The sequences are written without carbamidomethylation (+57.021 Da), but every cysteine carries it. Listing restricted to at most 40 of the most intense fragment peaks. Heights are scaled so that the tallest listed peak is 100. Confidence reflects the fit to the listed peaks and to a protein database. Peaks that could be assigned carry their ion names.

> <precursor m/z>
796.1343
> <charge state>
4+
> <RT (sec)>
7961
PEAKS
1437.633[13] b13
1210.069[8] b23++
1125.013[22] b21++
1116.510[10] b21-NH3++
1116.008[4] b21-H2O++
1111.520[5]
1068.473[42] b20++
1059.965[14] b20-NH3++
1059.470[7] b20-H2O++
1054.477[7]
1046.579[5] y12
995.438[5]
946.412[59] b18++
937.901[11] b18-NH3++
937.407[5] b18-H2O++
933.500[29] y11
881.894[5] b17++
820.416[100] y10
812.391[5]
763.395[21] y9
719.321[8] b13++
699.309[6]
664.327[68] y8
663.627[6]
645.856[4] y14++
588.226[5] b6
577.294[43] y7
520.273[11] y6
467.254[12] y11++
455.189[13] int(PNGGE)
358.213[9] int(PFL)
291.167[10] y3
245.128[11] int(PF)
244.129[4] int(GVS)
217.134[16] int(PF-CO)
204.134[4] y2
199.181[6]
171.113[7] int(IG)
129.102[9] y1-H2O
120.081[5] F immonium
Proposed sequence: AGDSEQTLQNHQQPNGGEPFLIGVSGGTASGK, 90%
Precursor mass error: +0.3 ppm
Intensity explained: 94%
Backbone bonds with an ion: 13 of 31
Taxon: Homo sapiens

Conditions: The sample material stems from Homo sapiens. The sample: material: cells; strain: 143B.TK- and its rho0 derivative (mixed); method: SILAC labelling, Q Exactive; silac mix: rho0 cells versus parental 143B.TK- cells. The protein sample was treated with trypsin for digestion. Ions fragmented via HCD.